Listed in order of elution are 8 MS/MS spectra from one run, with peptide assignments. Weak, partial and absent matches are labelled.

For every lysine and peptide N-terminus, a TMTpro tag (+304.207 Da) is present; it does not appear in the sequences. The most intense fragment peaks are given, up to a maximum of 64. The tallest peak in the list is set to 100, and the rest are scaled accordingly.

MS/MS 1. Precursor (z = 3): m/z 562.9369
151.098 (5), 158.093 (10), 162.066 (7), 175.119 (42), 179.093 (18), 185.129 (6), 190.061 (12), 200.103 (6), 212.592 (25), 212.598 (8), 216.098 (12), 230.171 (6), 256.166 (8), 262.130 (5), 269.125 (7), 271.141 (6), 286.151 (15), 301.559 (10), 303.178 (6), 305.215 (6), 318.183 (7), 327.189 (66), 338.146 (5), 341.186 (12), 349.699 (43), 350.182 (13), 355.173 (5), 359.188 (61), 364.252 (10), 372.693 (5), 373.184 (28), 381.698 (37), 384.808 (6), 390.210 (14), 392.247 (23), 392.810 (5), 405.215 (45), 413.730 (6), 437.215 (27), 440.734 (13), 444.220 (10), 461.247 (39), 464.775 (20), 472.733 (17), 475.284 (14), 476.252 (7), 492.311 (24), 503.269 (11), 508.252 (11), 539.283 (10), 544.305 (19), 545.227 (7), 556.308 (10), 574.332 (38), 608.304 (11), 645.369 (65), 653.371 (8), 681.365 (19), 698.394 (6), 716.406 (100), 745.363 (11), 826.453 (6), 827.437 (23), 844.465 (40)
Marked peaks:
* 158.093 = y1-NH3
* 175.119 = y1
* 185.129 = int AI
* 200.103 = int QA
* 216.098 = int SQ
* 256.166 = int AAI
* 271.141 = int QAA
* 286.151 = y2-NH3
* 303.178 = y2
* 305.215 = cleaved tag
* 349.699 = y7-H2O++
* 364.252 = a1
* 373.184 = y3-NH3
* 390.210 = y3
* 392.247 = b1
* 413.730 = y8-H2O++
* 437.215 = b5-H3PO4++
* 444.220 = y4-NH3
* 461.247 = y4
* 472.733 = b6-H3PO4++
* 475.284 = b2-CH4SO
* 508.252 = b7-H3PO4++
* 539.283 = b2
* 574.332 = y5
* 608.304 = b3-H3PO4
* 645.369 = y6
* 698.394 = y7-H2O
* 716.406 = y7
* 745.363 = b4-H3PO4
* 826.453 = y8-H2O
* 827.437 = y8-NH3
* 844.465 = y8
Best match: SM[+15.9949]S[+79.9663]HQAAIASQR
Confidence: almost certain, 99%
Could also be: nothing close
Modified residues: oxidation on M2 and phosphorylation on S3

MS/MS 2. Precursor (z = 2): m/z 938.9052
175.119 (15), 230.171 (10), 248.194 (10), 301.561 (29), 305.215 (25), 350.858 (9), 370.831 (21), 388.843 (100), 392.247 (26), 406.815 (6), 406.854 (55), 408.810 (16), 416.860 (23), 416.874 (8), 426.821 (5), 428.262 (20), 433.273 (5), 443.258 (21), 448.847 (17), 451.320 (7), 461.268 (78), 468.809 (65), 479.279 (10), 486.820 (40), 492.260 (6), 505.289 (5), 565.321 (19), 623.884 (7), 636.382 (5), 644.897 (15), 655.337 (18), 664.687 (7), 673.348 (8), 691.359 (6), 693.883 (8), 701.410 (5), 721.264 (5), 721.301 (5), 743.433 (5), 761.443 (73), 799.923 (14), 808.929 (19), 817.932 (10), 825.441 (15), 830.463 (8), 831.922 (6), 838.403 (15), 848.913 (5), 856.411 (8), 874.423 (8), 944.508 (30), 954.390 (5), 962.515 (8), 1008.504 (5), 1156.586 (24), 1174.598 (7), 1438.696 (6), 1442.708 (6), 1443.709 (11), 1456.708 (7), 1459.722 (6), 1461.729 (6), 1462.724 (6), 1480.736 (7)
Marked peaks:
* 175.119 = y1
* 305.215 = cleaved tag
* 392.247 = b1
* 428.262 = y4-CH4SO
* 461.268 = b2-H3PO4
* 492.260 = y4
* 565.321 = y5-CH4SO
* 673.348 = b4-H3PO4
* 761.443 = y7-CH4SO
* 825.441 = y7
* 954.390 = b6-H3PO4
* 1008.504 = y9-H3PO4
Best match: SS[+79.9663]PDNS[+79.9663]PVHGM[+15.9949]LR
Confidence: highly likely, 90%
Could also be: nothing close
Modified residues: phosphorylation on S2, phosphorylation on S6 and oxidation on M11

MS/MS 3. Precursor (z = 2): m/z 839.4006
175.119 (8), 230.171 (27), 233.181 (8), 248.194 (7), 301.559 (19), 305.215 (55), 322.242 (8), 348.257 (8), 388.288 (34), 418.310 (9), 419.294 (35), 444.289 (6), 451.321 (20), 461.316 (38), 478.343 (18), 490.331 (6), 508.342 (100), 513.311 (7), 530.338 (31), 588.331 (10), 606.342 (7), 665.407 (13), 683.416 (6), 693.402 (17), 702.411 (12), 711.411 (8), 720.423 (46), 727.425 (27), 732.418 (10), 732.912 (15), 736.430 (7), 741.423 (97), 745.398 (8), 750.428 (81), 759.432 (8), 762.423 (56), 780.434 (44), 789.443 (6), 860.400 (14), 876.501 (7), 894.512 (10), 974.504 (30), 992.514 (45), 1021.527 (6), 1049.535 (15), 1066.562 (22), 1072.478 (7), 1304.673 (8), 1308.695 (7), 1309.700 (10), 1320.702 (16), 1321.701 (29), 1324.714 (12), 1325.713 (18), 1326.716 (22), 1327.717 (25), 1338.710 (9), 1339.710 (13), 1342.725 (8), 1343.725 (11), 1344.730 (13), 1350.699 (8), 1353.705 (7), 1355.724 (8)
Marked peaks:
* 305.215 = cleaved tag
* 451.321 = y1
* 461.316 = b1
* 490.331 = y2-H2O
* 508.342 = y2
* 530.338 = b2-H3PO4
* 606.342 = y3-NH3
* 693.402 = b3-H3PO4
* 702.411 = y4-H2O
* 720.423 = y4
* 789.443 = y5-H3PO4
* 860.400 = b4-H3PO4
* 1072.478 = b6-H3PO4
Best match: RS[+79.9663]YS[+79.9663]PDGK
Confidence: highly likely, 90%
Could also be: RSY[+79.9663]S[+79.9663]PDGK [less likely, 5%]
The fragments leave the site open.
Modified residues: phosphorylation on S2 and phosphorylation on S4

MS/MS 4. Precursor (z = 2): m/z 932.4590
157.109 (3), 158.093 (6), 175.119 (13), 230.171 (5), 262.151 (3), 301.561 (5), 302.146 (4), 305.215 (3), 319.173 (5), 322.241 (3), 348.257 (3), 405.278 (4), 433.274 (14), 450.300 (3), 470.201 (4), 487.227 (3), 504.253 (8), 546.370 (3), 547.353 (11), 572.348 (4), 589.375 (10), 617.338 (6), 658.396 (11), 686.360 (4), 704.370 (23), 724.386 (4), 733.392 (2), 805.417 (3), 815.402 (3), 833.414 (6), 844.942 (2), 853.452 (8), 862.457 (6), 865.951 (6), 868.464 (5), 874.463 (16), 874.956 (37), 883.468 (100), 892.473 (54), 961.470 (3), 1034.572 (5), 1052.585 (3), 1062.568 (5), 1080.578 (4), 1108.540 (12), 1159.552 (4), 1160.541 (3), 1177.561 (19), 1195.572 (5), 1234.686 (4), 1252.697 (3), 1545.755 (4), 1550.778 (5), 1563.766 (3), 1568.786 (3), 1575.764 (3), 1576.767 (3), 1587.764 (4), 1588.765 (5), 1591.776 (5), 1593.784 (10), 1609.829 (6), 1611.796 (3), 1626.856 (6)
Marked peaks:
* 157.109 = y1-H2O
* 158.093 = y1-NH3
* 175.119 = y1
* 262.151 = y2
* 302.146 = y3-NH3
* 305.215 = cleaved tag
* 319.173 = y3
* 405.278 = a1
* 433.274 = b1
* 487.227 = y5-NH3
* 504.253 = y5
* 572.348 = b2-NH3
* 589.375 = b2
* 617.338 = y6
* 658.396 = b3-H3PO4
* 686.360 = y7-H2O
* 704.370 = y7
* 724.386 = b10-H3PO4++
* 815.402 = y8-H2O
* 833.414 = y8
* 883.468 = p-H3PO4++
* 961.470 = y9
* 1062.568 = b6-H3PO4
* 1108.540 = y10
* 1160.541 = b6
* 1177.561 = y11-H3PO4
Best match: QRS[+79.9663]FQESLGQGSR
Confidence: almost certain, 99%
Could also be: nothing close
Modified residues: phosphorylation on S3

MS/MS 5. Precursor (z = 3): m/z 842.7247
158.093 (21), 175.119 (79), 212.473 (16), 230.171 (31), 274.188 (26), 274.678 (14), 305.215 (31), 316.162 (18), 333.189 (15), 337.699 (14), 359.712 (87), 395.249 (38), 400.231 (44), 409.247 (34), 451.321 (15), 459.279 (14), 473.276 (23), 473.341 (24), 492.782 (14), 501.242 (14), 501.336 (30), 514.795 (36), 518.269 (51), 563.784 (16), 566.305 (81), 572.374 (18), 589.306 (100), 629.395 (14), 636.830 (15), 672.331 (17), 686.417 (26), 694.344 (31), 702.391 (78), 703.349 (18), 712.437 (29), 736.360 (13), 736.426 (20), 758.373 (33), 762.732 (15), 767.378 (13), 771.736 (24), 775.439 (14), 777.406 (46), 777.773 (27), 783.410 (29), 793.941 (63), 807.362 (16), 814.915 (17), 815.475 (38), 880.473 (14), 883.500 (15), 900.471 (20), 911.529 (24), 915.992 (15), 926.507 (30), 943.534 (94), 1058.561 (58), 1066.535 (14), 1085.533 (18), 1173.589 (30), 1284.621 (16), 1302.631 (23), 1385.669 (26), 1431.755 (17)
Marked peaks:
* 158.093 = y1-NH3
* 175.119 = y1
* 274.678 = b2++
* 305.215 = cleaved tag
* 316.162 = y3-NH3
* 333.189 = y3
* 359.712 = b4-H3PO4++
* 409.247 = b5-H3PO4++
* 473.276 = b6-H3PO4++
* 501.242 = y5-NH3
* 518.269 = y5
* 563.784 = b7-H3PO4++
* 589.306 = y6
* 702.391 = y7
* 807.362 = b11-H3PO4++
* 815.475 = y8
* 926.507 = y9-NH3
* 943.534 = y9
* 1058.561 = y10
* 1173.589 = y11
* 1284.621 = y12-H2O
* 1302.631 = y12
* 1385.669 = y13-H3PO4
Best match: SRTS[+79.9663]VQT[+79.9663]EDDQLIAGQSAR
Confidence: more likely than not, 75%
Could also be: SRT[+79.9663]SVQT[+79.9663]EDDQLIAGQSAR [less likely, 15%]; S[+79.9663]RTSVQT[+79.9663]EDDQLIAGQSAR [less likely, 10%]
The fragments leave the site open.

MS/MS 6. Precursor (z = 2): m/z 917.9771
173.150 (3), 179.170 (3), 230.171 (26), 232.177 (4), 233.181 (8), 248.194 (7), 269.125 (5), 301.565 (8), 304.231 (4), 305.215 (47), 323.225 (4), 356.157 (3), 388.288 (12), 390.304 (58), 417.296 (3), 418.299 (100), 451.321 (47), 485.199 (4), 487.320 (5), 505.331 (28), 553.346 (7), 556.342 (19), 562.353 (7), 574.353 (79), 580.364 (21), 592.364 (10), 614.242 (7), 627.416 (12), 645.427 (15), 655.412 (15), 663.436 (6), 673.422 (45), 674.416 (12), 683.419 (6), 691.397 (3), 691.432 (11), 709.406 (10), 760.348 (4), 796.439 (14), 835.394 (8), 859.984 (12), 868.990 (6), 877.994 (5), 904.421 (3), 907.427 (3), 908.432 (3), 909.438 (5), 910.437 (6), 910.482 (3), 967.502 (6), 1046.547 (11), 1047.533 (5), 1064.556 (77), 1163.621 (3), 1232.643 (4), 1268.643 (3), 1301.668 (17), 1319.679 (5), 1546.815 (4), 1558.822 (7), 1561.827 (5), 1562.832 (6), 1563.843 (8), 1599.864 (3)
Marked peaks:
* 269.125 = int PGN
* 305.215 = cleaved tag
* 356.157 = int PGNS
* 390.304 = a1
* 418.299 = b1
* 451.321 = y1
* 485.199 = int PGNSE
* 487.320 = b2-H2O
* 505.331 = b2
* 562.353 = y2-H2O
* 574.353 = b3-H3PO4
* 580.364 = y2
* 614.242 = int PGNSEE
* 673.422 = b4-H3PO4
* 691.397 = y3-H2O
* 709.406 = y3
* 796.439 = y4
* 868.990 = p-H3PO4++
* 910.482 = y5
* 967.502 = y6
* 1046.547 = y7-H2O
* 1047.533 = y7-NH3
* 1064.556 = y7
* 1163.621 = y8
* 1232.643 = y9-H3PO4
* 1319.679 = y10-H3PO4
Best match: ISS[+79.9663]VPGNSEEK
Confidence: almost certain, 99%
Could also be: nothing close
Modified residues: phosphorylation on S3

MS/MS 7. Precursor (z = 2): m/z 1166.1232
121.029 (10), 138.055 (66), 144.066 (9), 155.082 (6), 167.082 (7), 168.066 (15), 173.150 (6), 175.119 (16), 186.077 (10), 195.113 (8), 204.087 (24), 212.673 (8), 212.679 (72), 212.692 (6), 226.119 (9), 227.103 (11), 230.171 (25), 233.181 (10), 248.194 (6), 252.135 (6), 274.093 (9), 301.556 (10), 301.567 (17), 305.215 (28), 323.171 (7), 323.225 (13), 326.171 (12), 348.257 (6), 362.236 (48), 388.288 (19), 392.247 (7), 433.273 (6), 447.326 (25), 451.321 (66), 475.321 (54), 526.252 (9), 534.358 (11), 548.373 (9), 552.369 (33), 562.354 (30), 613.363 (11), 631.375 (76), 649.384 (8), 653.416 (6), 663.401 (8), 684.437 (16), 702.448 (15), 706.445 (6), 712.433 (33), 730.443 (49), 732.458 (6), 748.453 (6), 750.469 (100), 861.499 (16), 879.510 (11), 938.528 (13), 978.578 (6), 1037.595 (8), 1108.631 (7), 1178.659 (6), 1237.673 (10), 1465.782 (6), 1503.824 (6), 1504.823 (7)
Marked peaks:
* 227.103 = int PE
* 305.215 = cleaved tag
* 326.171 = int VPE
* 362.236 = b1
* 447.326 = a2
* 451.321 = y1
* 475.321 = b2
* 526.252 = int PEVAE
* 534.358 = a3
* 552.369 = y2
* 562.354 = b3
* 631.375 = b4-H3PO4
* 653.416 = y3
* 730.443 = b5-H3PO4
* 732.458 = y4-H2O
* 750.469 = y4
* 861.499 = y5-H2O
* 879.510 = y5
* 978.578 = y6
* 1178.659 = y8
* 1503.824 = y11
* 1504.823 = y11 iso1
Best match: GLSS[+79.9663]VPEVAEVEPTTK
Confidence: almost certain, 99%
Could also be: nothing close
Modified residues: phosphorylation on S4

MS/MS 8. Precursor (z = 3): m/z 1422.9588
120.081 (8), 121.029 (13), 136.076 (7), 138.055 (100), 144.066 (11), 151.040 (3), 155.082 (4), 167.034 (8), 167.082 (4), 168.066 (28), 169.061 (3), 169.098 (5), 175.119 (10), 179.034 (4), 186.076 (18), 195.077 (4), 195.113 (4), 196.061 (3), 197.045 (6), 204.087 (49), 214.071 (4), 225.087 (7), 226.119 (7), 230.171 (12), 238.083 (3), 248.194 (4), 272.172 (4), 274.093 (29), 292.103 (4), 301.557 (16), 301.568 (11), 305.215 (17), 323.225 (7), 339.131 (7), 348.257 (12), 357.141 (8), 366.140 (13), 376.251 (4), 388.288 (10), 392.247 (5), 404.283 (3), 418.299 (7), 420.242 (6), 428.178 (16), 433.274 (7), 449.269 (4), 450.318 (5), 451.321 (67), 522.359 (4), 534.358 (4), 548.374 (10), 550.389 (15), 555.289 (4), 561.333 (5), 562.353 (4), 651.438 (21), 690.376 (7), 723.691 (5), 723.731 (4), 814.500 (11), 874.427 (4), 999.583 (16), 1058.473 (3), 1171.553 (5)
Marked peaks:
* 120.081 = immonium F
* 136.076 = immonium Y
* 305.215 = cleaved tag
* 433.274 = b1
* 451.321 = y1
* 550.389 = y2
* 561.333 = b2
* 651.438 = y3
* 690.376 = b3
* 814.500 = y4
* 874.427 = b5-H3PO4
* 999.583 = y6
Best match: QQES[+79.9663]DDSLVDYGEGGEGQFNEDGS[+79.9663]FIGQYTVK
Confidence: less likely, 25%
Could also be: QQESDDS[+79.9663]LVDYGEGGEGQFNEDGS[+79.9663]FIGQYTVK [less likely, 25%]; QQES[+79.9663]DDS[+79.9663]LVDYGEGGEGQFNEDGSFIGQYTVK [less likely, 20%]; QQESDDS[+79.9663]LVDY[+79.9663]GEGGEGQFNEDGSFIGQYTVK [less likely, 10%]
The fragments leave the site open.

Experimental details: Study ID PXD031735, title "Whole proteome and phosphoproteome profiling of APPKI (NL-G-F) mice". The sample derives from Mus musculus. Conditions of this sample: material: brain. The enzyme used for digestion was trypsin. How were the spectra acquired? On Q Exactive HF, using HCD.